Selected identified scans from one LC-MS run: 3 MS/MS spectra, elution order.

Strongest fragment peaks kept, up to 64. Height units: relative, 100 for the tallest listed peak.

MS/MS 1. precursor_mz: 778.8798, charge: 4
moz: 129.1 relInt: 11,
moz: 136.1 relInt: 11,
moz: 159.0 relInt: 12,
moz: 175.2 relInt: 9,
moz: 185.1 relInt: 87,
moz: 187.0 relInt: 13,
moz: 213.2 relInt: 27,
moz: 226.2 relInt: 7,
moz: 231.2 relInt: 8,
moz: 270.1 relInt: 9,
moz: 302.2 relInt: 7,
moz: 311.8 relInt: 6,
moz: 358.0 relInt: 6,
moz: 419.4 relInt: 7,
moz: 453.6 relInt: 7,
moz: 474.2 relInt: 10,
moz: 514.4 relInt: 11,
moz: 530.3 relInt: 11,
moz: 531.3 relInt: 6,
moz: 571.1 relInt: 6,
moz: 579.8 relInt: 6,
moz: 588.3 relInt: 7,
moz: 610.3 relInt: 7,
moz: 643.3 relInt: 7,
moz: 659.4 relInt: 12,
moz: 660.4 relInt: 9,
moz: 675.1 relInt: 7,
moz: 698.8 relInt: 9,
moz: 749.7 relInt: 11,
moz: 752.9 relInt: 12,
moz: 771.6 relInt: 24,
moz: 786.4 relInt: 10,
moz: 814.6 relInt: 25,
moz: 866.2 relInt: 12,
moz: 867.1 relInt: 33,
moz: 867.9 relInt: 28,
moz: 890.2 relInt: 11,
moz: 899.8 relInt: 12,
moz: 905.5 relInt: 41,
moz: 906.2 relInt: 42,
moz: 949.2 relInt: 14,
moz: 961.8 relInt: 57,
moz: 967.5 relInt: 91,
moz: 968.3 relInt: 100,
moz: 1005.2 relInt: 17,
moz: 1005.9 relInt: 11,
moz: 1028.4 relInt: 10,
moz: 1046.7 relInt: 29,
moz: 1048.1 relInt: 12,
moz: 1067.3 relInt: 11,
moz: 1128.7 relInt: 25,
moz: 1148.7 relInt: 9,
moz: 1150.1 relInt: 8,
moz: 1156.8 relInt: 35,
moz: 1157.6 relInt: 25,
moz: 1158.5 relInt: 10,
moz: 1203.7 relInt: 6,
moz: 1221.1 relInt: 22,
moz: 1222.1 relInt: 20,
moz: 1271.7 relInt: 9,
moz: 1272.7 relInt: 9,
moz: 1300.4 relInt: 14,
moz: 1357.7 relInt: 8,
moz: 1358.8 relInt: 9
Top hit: VIGEDGTEGYSDLFRENAMLQKENGALR
Estimated confidence: 0.99
Modifications: none
Measured neutral mass: 3111.490 Da
Peak assignments:
moz: 129.1 relInt: 11 assignment: n/a,
moz: 136.1 relInt: 11 assignment: Imm-Y,
moz: 159.0 relInt: 12 assignment: n/a,
moz: 175.2 relInt: 9 assignment: y1+,
moz: 185.1 relInt: 87 assignment: a2+,
moz: 187.0 relInt: 13 assignment: n/a,
moz: 213.2 relInt: 27 assignment: b2+,
moz: 226.2 relInt: 7 assignment: n/a,
moz: 231.2 relInt: 8 assignment: n/a,
moz: 270.1 relInt: 9 assignment: b3+,
moz: 302.2 relInt: 7 assignment: n/a,
moz: 311.8 relInt: 6 assignment: n/a,
moz: 358.0 relInt: 6 assignment: n/a,
moz: 419.4 relInt: 7 assignment: n/a,
moz: 453.6 relInt: 7 assignment: n/a,
moz: 474.2 relInt: 10 assignment: n/a,
moz: 514.4 relInt: 11 assignment: b5+,
moz: 530.3 relInt: 11 assignment: y5+,
moz: 531.3 relInt: 6 assignment: n/a,
moz: 571.1 relInt: 6 assignment: b6+,
moz: 579.8 relInt: 6 assignment: n/a,
moz: 588.3 relInt: 7 assignment: n/a,
moz: 610.3 relInt: 7 assignment: n/a,
moz: 643.3 relInt: 7 assignment: n/a,
moz: 659.4 relInt: 12 assignment: y6+,
moz: 660.4 relInt: 9 assignment: n/a,
moz: 675.1 relInt: 7 assignment: n/a,
moz: 698.8 relInt: 9 assignment: n/a,
moz: 749.7 relInt: 11 assignment: n/a,
moz: 752.9 relInt: 12 assignment: n/a,
moz: 771.6 relInt: 24 assignment: y20+++,
moz: 786.4 relInt: 10 assignment: n/a,
moz: 814.6 relInt: 25 assignment: y21+++,
moz: 866.2 relInt: 12 assignment: n/a,
moz: 867.1 relInt: 33 assignment: y23+++,
moz: 867.9 relInt: 28 assignment: n/a,
moz: 890.2 relInt: 11 assignment: n/a,
moz: 899.8 relInt: 12 assignment: n/a,
moz: 905.5 relInt: 41 assignment: y24+++,
moz: 906.2 relInt: 42 assignment: n/a,
moz: 949.2 relInt: 14 assignment: n/a,
moz: 961.8 relInt: 57 assignment: n/a,
moz: 967.5 relInt: 91 assignment: y26+++,
moz: 968.3 relInt: 100 assignment: b18-H2O++,
moz: 1005.2 relInt: 17 assignment: y27+++,
moz: 1005.9 relInt: 11 assignment: n/a,
moz: 1028.4 relInt: 10 assignment: y9+,
moz: 1046.7 relInt: 29 assignment: y18++,
moz: 1048.1 relInt: 12 assignment: n/a,
moz: 1067.3 relInt: 11 assignment: n/a,
moz: 1128.7 relInt: 25 assignment: n/a,
moz: 1148.7 relInt: 9 assignment: n/a,
moz: 1150.1 relInt: 8 assignment: n/a,
moz: 1156.8 relInt: 35 assignment: y20++,
moz: 1157.6 relInt: 25 assignment: n/a,
moz: 1158.5 relInt: 10 assignment: n/a,
moz: 1203.7 relInt: 6 assignment: n/a,
moz: 1221.1 relInt: 22 assignment: y21++,
moz: 1222.1 relInt: 20 assignment: n/a,
moz: 1271.7 relInt: 9 assignment: y22++,
moz: 1272.7 relInt: 9 assignment: n/a,
moz: 1300.4 relInt: 14 assignment: y23++,
moz: 1357.7 relInt: 8 assignment: y24++,
moz: 1358.8 relInt: 9 assignment: n/a

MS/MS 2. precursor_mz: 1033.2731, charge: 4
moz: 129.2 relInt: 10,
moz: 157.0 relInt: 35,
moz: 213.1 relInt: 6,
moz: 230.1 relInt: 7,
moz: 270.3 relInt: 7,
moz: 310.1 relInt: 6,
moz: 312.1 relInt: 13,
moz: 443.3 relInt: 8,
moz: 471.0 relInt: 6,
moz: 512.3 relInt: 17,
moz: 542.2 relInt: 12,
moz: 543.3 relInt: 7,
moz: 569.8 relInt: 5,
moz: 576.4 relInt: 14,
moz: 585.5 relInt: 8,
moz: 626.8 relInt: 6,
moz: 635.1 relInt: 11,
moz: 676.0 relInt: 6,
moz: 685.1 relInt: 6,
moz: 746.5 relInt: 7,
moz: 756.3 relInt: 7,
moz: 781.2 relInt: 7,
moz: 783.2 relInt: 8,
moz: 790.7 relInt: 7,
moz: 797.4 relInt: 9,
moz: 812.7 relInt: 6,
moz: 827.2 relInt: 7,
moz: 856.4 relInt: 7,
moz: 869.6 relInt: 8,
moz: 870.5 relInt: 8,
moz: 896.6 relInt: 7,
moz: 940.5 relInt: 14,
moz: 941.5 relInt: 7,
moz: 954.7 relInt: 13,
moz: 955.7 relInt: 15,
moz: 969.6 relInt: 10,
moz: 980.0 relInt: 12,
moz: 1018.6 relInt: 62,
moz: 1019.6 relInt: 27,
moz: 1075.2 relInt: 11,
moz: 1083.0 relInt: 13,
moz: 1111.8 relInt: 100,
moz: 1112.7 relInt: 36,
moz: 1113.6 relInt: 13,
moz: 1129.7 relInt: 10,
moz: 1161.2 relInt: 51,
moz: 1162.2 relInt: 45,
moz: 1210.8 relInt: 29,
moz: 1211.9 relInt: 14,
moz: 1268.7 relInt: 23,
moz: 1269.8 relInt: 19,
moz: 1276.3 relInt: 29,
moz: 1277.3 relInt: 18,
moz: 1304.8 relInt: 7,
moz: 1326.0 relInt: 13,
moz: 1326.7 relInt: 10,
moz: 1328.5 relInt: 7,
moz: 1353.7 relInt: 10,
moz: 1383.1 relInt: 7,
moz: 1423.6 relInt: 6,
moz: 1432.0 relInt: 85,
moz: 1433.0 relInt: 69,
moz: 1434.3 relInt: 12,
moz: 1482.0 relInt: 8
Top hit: KTPAASLSLATQVPDVMVVGEPTLMGGEFGDEDERLITR
Estimated confidence: 0.90
Modifications: none
Measured neutral mass: 4129.063 Da
Peak assignments:
moz: 129.2 relInt: 10 assignment: n/a,
moz: 157.0 relInt: 35 assignment: y1-H2O+,
moz: 213.1 relInt: 6 assignment: b2-NH3+,
moz: 230.1 relInt: 7 assignment: b2+,
moz: 270.3 relInt: 7 assignment: n/a,
moz: 310.1 relInt: 6 assignment: b3-NH3+,
moz: 312.1 relInt: 13 assignment: n/a,
moz: 443.3 relInt: 8 assignment: n/a,
moz: 471.0 relInt: 6 assignment: b10++,
moz: 512.3 relInt: 17 assignment: n/a,
moz: 542.2 relInt: 12 assignment: n/a,
moz: 543.3 relInt: 7 assignment: n/a,
moz: 569.8 relInt: 5 assignment: n/a,
moz: 576.4 relInt: 14 assignment: n/a,
moz: 585.5 relInt: 8 assignment: b12++,
moz: 626.8 relInt: 6 assignment: n/a,
moz: 635.1 relInt: 11 assignment: b13++,
moz: 676.0 relInt: 6 assignment: y11++,
moz: 685.1 relInt: 6 assignment: n/a,
moz: 746.5 relInt: 7 assignment: n/a,
moz: 756.3 relInt: 7 assignment: b8+,
moz: 781.2 relInt: 7 assignment: n/a,
moz: 783.2 relInt: 8 assignment: n/a,
moz: 790.7 relInt: 7 assignment: b16++,
moz: 797.4 relInt: 9 assignment: y14++,
moz: 812.7 relInt: 6 assignment: n/a,
moz: 827.2 relInt: 7 assignment: n/a,
moz: 856.4 relInt: 7 assignment: n/a,
moz: 869.6 relInt: 8 assignment: b9+,
moz: 870.5 relInt: 8 assignment: n/a,
moz: 896.6 relInt: 7 assignment: n/a,
moz: 940.5 relInt: 14 assignment: b10+,
moz: 941.5 relInt: 7 assignment: b10+ isotope,
moz: 954.7 relInt: 13 assignment: n/a,
moz: 955.7 relInt: 15 assignment: n/a,
moz: 969.6 relInt: 10 assignment: n/a,
moz: 980.0 relInt: 12 assignment: n/a,
moz: 1018.6 relInt: 62 assignment: y18++,
moz: 1019.6 relInt: 27 assignment: n/a,
moz: 1075.2 relInt: 11 assignment: n/a,
moz: 1083.0 relInt: 13 assignment: y19++,
moz: 1111.8 relInt: 100 assignment: y20++,
moz: 1112.7 relInt: 36 assignment: n/a,
moz: 1113.6 relInt: 13 assignment: n/a,
moz: 1129.7 relInt: 10 assignment: n/a,
moz: 1161.2 relInt: 51 assignment: y21++,
moz: 1162.2 relInt: 45 assignment: n/a,
moz: 1210.8 relInt: 29 assignment: y22++,
moz: 1211.9 relInt: 14 assignment: n/a,
moz: 1268.7 relInt: 23 assignment: b13+,
moz: 1269.8 relInt: 19 assignment: b13+ isotope,
moz: 1276.3 relInt: 29 assignment: y23++,
moz: 1277.3 relInt: 18 assignment: n/a,
moz: 1304.8 relInt: 7 assignment: n/a,
moz: 1326.0 relInt: 13 assignment: y24++ or b27++,
moz: 1326.7 relInt: 10 assignment: n/a,
moz: 1328.5 relInt: 7 assignment: n/a,
moz: 1353.7 relInt: 10 assignment: n/a,
moz: 1383.1 relInt: 7 assignment: y25++,
moz: 1423.6 relInt: 6 assignment: n/a,
moz: 1432.0 relInt: 85 assignment: y26++,
moz: 1433.0 relInt: 69 assignment: n/a,
moz: 1434.3 relInt: 12 assignment: n/a,
moz: 1482.0 relInt: 8 assignment: n/a

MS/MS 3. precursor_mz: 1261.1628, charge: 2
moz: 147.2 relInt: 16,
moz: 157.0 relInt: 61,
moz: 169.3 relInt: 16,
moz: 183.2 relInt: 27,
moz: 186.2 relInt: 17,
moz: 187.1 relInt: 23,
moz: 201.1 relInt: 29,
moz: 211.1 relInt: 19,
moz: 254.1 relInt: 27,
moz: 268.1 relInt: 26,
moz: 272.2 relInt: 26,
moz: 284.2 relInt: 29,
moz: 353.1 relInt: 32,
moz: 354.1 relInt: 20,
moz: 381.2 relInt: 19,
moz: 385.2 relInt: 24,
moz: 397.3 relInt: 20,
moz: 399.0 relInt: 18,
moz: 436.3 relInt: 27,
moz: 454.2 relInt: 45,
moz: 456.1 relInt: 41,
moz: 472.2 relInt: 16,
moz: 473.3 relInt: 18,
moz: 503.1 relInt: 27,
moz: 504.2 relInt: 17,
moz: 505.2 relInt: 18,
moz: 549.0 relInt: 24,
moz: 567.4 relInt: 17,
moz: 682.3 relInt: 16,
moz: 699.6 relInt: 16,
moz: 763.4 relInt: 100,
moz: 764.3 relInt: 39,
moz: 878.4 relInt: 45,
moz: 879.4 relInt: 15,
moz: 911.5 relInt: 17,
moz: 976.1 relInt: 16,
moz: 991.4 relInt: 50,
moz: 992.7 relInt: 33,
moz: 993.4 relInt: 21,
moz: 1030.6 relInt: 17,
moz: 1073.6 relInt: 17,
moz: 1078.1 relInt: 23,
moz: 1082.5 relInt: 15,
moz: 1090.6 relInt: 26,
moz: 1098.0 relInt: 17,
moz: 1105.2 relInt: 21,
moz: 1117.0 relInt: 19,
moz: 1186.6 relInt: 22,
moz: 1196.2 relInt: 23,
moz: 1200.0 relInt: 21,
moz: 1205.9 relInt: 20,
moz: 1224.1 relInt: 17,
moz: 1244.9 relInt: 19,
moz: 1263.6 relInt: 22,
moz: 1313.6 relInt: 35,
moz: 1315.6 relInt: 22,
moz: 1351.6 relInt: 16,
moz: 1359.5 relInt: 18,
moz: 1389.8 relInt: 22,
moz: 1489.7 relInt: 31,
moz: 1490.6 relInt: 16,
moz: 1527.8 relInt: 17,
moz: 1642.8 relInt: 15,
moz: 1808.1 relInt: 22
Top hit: AVTLSILNDNENFVLDPYSGVIK
Estimated confidence: 0.90
Modifications: none
Measured neutral mass: 2520.311 Da
Peak assignments:
moz: 147.2 relInt: 16 assignment: y1+,
moz: 157.0 relInt: 61 assignment: n/a,
moz: 169.3 relInt: 16 assignment: n/a,
moz: 183.2 relInt: 27 assignment: n/a,
moz: 186.2 relInt: 17 assignment: n/a,
moz: 187.1 relInt: 23 assignment: n/a,
moz: 201.1 relInt: 29 assignment: n/a,
moz: 211.1 relInt: 19 assignment: n/a,
moz: 254.1 relInt: 27 assignment: b3-H2O+,
moz: 268.1 relInt: 26 assignment: n/a,
moz: 272.2 relInt: 26 assignment: b3+,
moz: 284.2 relInt: 29 assignment: n/a,
moz: 353.1 relInt: 32 assignment: n/a,
moz: 354.1 relInt: 20 assignment: n/a,
moz: 381.2 relInt: 19 assignment: n/a,
moz: 385.2 relInt: 24 assignment: b4+,
moz: 397.3 relInt: 20 assignment: n/a,
moz: 399.0 relInt: 18 assignment: n/a,
moz: 436.3 relInt: 27 assignment: n/a,
moz: 454.2 relInt: 45 assignment: b5-H2O+,
moz: 456.1 relInt: 41 assignment: n/a,
moz: 472.2 relInt: 16 assignment: b5+,
moz: 473.3 relInt: 18 assignment: n/a,
moz: 503.1 relInt: 27 assignment: y5+,
moz: 504.2 relInt: 17 assignment: n/a,
moz: 505.2 relInt: 18 assignment: n/a,
moz: 549.0 relInt: 24 assignment: n/a,
moz: 567.4 relInt: 17 assignment: b6-H2O+,
moz: 682.3 relInt: 16 assignment: n/a,
moz: 699.6 relInt: 16 assignment: n/a,
moz: 763.4 relInt: 100 assignment: y7+,
moz: 764.3 relInt: 39 assignment: y7+ isotope,
moz: 878.4 relInt: 45 assignment: y8+,
moz: 879.4 relInt: 15 assignment: y8+ isotope,
moz: 911.5 relInt: 17 assignment: n/a,
moz: 976.1 relInt: 16 assignment: n/a,
moz: 991.4 relInt: 50 assignment: y9+,
moz: 992.7 relInt: 33 assignment: n/a,
moz: 993.4 relInt: 21 assignment: n/a,
moz: 1030.6 relInt: 17 assignment: n/a,
moz: 1073.6 relInt: 17 assignment: y10-NH3+,
moz: 1078.1 relInt: 23 assignment: n/a,
moz: 1082.5 relInt: 15 assignment: n/a,
moz: 1090.6 relInt: 26 assignment: y10+,
moz: 1098.0 relInt: 17 assignment: n/a,
moz: 1105.2 relInt: 21 assignment: n/a,
moz: 1117.0 relInt: 19 assignment: n/a,
moz: 1186.6 relInt: 22 assignment: n/a,
moz: 1196.2 relInt: 23 assignment: n/a,
moz: 1200.0 relInt: 21 assignment: n/a,
moz: 1205.9 relInt: 20 assignment: n/a,
moz: 1224.1 relInt: 17 assignment: n/a,
moz: 1244.9 relInt: 19 assignment: n/a,
moz: 1263.6 relInt: 22 assignment: n/a,
moz: 1313.6 relInt: 35 assignment: n/a,
moz: 1315.6 relInt: 22 assignment: n/a,
moz: 1351.6 relInt: 16 assignment: y12+,
moz: 1359.5 relInt: 18 assignment: n/a,
moz: 1389.8 relInt: 22 assignment: n/a,
moz: 1489.7 relInt: 31 assignment: n/a,
moz: 1490.6 relInt: 16 assignment: n/a,
moz: 1527.8 relInt: 17 assignment: n/a,
moz: 1642.8 relInt: 15 assignment: n/a,
moz: 1808.1 relInt: 22 assignment: n/a

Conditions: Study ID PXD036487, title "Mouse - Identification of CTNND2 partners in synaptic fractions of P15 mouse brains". The sample was obtained from Mus musculus. Recorded for this sample: strain: Swiss; material: brain synaptic membrane fraction; time: postnatal day 15. Digestion of the proteins employed trypsin. The fragmentation method was HCD, and the measurements were made on Orbitrap Fusion. Fragment m/z values are accurate only to about 0.5.